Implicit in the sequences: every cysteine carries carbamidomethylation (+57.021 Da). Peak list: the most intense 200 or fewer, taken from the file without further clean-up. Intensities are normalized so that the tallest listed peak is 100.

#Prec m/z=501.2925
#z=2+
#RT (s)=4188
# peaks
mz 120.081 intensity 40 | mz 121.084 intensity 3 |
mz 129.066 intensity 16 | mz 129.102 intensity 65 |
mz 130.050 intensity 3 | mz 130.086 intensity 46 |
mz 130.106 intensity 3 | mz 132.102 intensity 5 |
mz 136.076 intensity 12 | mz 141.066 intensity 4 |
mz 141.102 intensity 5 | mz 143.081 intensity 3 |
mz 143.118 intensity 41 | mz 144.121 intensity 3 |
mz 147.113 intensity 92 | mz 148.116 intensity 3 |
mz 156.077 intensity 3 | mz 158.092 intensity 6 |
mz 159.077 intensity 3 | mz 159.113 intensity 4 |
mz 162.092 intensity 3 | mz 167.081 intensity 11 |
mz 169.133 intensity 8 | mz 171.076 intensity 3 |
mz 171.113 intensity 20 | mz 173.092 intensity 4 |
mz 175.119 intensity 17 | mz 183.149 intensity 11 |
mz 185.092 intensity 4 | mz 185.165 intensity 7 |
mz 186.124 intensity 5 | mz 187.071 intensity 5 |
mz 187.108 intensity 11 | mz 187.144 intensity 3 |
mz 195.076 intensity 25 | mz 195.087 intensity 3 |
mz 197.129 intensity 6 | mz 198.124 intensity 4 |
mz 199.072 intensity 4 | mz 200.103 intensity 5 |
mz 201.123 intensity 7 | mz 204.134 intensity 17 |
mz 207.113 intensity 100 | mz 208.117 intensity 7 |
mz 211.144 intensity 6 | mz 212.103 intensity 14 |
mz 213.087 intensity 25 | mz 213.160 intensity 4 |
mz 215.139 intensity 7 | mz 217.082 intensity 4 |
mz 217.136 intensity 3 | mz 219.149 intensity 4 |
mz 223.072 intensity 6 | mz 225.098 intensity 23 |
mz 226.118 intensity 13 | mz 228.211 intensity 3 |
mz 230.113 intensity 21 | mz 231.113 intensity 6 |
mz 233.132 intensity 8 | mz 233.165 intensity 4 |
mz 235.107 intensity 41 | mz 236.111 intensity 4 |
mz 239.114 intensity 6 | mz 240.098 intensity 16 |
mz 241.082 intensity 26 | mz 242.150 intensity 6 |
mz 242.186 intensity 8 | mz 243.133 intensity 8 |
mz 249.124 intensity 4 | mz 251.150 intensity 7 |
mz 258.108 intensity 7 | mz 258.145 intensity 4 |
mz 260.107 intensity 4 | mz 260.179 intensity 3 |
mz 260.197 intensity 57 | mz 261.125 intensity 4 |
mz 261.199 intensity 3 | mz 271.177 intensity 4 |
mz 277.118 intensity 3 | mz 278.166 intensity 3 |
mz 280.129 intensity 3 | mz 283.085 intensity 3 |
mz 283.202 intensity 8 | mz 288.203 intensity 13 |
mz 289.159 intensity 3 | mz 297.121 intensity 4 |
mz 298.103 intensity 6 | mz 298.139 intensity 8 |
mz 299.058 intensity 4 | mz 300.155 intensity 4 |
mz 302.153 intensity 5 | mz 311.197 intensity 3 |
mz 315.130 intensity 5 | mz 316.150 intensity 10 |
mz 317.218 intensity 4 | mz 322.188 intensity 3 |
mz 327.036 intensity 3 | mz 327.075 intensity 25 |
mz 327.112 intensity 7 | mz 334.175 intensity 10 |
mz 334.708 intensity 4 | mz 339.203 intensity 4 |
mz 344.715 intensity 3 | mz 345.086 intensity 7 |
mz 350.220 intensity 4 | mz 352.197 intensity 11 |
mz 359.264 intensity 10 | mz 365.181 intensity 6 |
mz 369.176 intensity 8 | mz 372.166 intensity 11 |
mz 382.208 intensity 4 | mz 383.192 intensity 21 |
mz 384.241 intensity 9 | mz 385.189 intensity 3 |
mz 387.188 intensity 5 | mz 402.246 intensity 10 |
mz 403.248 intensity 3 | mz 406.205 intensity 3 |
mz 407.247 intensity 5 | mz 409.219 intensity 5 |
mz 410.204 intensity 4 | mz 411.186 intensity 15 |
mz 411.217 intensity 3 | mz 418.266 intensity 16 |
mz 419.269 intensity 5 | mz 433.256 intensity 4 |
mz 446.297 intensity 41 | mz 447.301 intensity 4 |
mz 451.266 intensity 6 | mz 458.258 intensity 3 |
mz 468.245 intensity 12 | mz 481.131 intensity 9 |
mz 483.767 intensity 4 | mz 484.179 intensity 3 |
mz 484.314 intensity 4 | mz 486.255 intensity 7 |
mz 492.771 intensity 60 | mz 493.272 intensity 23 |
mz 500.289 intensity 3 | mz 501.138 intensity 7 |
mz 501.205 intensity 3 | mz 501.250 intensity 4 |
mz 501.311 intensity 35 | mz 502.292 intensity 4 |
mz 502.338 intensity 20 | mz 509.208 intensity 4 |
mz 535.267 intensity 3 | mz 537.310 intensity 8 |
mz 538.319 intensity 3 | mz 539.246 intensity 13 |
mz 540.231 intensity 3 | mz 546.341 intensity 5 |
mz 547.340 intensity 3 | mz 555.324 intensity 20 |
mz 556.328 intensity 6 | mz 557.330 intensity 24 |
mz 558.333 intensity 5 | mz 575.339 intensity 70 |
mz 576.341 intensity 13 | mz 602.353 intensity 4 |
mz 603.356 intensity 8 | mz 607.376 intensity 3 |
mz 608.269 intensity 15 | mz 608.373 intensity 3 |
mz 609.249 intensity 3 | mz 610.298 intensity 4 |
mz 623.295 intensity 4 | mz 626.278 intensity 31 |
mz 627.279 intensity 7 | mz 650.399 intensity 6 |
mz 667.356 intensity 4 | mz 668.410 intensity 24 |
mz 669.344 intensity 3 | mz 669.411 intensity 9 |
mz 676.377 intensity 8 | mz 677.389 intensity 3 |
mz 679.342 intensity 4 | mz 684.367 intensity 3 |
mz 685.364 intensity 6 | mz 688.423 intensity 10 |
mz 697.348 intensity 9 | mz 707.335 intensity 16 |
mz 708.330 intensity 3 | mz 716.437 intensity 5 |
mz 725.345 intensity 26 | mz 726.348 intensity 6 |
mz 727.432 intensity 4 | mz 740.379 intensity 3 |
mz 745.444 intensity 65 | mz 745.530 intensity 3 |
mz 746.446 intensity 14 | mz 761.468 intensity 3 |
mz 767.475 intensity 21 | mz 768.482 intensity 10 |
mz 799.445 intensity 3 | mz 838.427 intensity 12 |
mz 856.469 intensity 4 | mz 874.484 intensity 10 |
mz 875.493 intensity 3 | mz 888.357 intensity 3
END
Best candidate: SFVLHTIGK
Reliability: 99%
Chemical formula: C47H76N12O12
Precursor error: -0.1 ppm
Intensity explained: 30%
Taxon: Homo sapiens
Peptide ends: one end was not made by the enzyme
Fragment assignments:
- a2, 207.113
- y1, 147.113
- y1-H2O, 129.102
- y1-NH3, 130.086
- b2, 235.107
- imm. F, 120.081
- y6, 668.410
- y7, 767.475
- y5, 555.324
- y2, 204.134
- y4, 418.266
- y2-NH3, 187.108
- LHT internal, 352.197
- b3, 334.175
- y7 isotope, 768.482
- y7++, 384.241
- y6 isotope, 669.411
- y5-H2O, 537.310
- a2 isotope, 208.117
- y4-NH3++, 201.123
- VLHT internal, 451.266
- y5 isotope, 556.328
- b6, 685.364
- y6-H2O, 650.399
- y4 isotope, 419.269
- y2-H2O, 186.124
- HTIG internal, 409.219
- VLH internal, 350.220
- y3, 317.218
- b6-H2O, 667.356
- y6++, 334.708
- b2 isotope, 236.111
- y5++, 278.166
- imm. F isotope, 121.084
- y5-H2O isotope, 538.319
- y1-H2O isotope, 130.106
- y1 isotope, 148.116

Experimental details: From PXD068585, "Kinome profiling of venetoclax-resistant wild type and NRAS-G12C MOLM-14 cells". Organism(s): Homo sapiens. Sample details: strain: MOLM-14; material: cells; genotype: NRAS G12C; extract: multiplexed kinase inhibitor bead enrichment. Proteins were digested with trypsin. The peptide ions were fragmented by HCD; the mass spectrometer was Q Exactive HF.